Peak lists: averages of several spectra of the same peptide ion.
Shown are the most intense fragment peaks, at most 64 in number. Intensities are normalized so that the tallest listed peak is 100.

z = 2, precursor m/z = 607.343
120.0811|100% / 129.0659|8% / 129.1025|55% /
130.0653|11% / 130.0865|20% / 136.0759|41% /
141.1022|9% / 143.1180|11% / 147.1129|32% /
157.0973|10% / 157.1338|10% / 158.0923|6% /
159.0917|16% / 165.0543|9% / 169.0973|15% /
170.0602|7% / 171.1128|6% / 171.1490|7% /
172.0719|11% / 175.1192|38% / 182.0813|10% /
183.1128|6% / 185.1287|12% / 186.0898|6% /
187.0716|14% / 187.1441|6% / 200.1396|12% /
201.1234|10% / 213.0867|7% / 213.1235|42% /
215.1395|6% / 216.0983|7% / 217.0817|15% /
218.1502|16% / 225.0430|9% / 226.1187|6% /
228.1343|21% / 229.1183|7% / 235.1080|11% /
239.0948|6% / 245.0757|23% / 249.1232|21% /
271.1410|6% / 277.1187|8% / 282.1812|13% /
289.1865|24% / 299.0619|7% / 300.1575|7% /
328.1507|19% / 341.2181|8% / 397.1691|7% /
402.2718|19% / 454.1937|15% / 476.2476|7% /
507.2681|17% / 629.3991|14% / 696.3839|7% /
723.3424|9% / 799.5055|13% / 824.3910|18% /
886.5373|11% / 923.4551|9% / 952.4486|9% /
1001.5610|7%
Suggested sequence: [Formyl]-LADSGLNIIAAK
Certainty: almost certain
Chemical formula: C53H92N14O18; Monoisotopic mass: 1212.6714 Da; Bonds covered: 8 of 11
Ions assigned:
  129.10 y1-H2O
  130.09 y1-NH3
  147.11 y1
  185.13 a2
  200.14 y2-H2O
  201.12 y2-NH3
  213.12 b2
  218.15 y2
  289.19 y3
  300.16 a3
  328.15 b3
  341.22 internal-LNI
  397.17 b4-H2O
  402.27 y4
  454.19 b5-H2O
  629.40 y6
  799.51 y8
  886.54 y9
  1001.56 y10

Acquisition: The sample material stems from Escherichia coli. These are HCD spectra.